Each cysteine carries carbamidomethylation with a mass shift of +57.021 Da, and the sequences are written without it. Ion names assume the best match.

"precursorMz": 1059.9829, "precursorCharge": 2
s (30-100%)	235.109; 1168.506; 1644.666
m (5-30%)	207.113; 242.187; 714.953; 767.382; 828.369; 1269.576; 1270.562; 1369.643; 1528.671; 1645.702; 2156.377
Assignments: a2 at 207.113, b2 at 235.109, internal IK at 242.187, y7 at 828.369, y10 at 1168.506, y11 at 1269.576, y13 at 1528.671
Peptide: AYIKDCVTPNEYTAACSR [90%]
Calculated monoisotopic mass: 2117.9510 Da
Precursor mass error: +0.1 ppm
Bond coverage: 5 of 17
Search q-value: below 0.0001
Protein match: Vacuolar protein sorting-associated protein 28 homolog (Vps28, Q9D1C8)
Protein positions: 55-72
Precursor neutral mass: 2117.951 Da
Order not shown by the fragments: A1-Y2, I3-D5, C6-V7, P9-E11, Y12-R18

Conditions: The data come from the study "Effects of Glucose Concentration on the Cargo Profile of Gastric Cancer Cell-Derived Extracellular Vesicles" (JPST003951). Organism(s): Mus musculus. Sample conditions: strain: GAN-KP gastric cancer cells; material: extracellular vesicles from conditioned medium. The proteins underwent trypsin digestion. Tandem mass spectra were obtained on Q Exactive.